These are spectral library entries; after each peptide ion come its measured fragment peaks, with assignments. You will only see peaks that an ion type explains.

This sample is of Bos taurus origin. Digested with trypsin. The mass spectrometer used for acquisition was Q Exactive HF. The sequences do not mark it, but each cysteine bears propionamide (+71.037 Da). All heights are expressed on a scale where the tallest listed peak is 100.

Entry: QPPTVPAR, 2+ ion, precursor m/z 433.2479
> 70.066:55 = imm. P
> 72.081:9 = imm. V
> 74.060:2 = imm. T
> 101.071:3 = a1
> 158.093:3 = y1-NH3
> 171.113:11 = internal PT-CO
> 175.119:20 = y1
> 181.097:58 = internal PT-H2O
> 198.124:5 = a2
> 199.108:12 = internal PT
> 201.124:2 = internal TV
> 208.108:82 = b2-H2O
> 209.092:44 = b2-NH3
> 226.115:3 = b2
> 320.693:32 = y6(2+)
> 326.180:7 = y3-NH3
> 343.209:74 = y3
> 369.218:6 = y7(2+)
> 407.193:3 = b4-NH3
> 424.243:50 = precursor-H2O(2+)
> 442.280:13 = y4
> 543.323:14 = y5
> 640.377:100 = y6
Conf.: 0.99

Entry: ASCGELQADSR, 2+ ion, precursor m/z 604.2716
> 131.082:18 = a2
> 159.077:26 = b2
> 262.150:78 = y2
> 315.111:52 = b3-H2O
> 361.114:36 = internal CGE
> 377.181:24 = y3
> 448.213:32 = y4
> 525.238:26 = y9(2+)
> 576.273:70 = y5
> 689.358:96 = y6
> 818.399:28 = y7
> 875.419:100 = y8
Conf.: 0.99

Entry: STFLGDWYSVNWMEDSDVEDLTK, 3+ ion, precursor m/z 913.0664
> 189.087:11 = b2
> 230.149:5 = y2-H2O
> 233.094:8 = internal ME-CO
> 233.164:9 = internal FL-CO
> 248.159:21 = y2
> 261.090:7 = internal ME
> 261.159:8 = internal FL
> 318.144:59 = b3-H2O
> 336.154:29 = b3
> 359.135:8 = internal GDW
> 361.244:20 = y3
> 421.243:5 = a4
> 432.170:8 = internal NWM
> 433.207:8 = internal FLGD
> 449.241:11 = b4
> 476.271:32 = y4
> 487.227:6 = internal SVNW
> 603.275:6 = b6-H2O
> 605.315:32 = y5
> 621.284:8 = b6
> 704.383:28 = y6
> 789.355:11 = b7-H2O
> 807.365:16 = b7
> 819.406:24 = y7
> 906.437:42 = y8
> 952.418:8 = b8-H2O
> 970.424:12 = b8
> 1003.448:7 = y9-H2O
> 1021.463:65 = y9
> 1039.450:8 = b9-H2O
> 1132.496:26 = y10-H2O
> 1138.511:8 = b10-H2O
> 1150.507:100 = y10
> 1252.559:8 = b11-H2O
> 1263.540:6 = y11-H2O
> 1270.571:10 = b11
> 1281.548:67 = y11
> 1467.623:16 = y12
> 1581.670:14 = y13
> 1767.764:6 = y15
Conf.: 0.99

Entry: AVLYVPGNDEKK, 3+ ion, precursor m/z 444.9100
> 102.055:3 = imm. E
> 129.102:19 = y1-H2O
> 130.086:6 = y1-NH3
> 136.075:30 = imm. Y
> 143.118:100 = a2
> 147.113:16 = y1
> 171.112:44 = b2
> 185.165:22 = internal VL-CO
> 197.128:4 = internal VP
> 213.160:7 = internal VL
> 235.144:26 = internal YV-CO
> 249.159:53 = internal LY-CO
> 263.137:7 = internal YV
> 275.206:7 = y2
> 277.154:68 = internal LY
> 284.195:5 = b3
> 384.150:5 = internal PGND
> 385.196:4 = y7-H2O(2+)
> 394.200:62 = y7(2+)
> 404.250:5 = y3
> 513.192:8 = internal PGNDE
> 641.287:13 = internal PGNDEK
> 690.335:5 = y6
> 769.374:5 = y7-H2O
> 770.369:5 = y7-NH3
> 787.393:93 = y7
> 886.459:11 = y8
Conf.: 0.99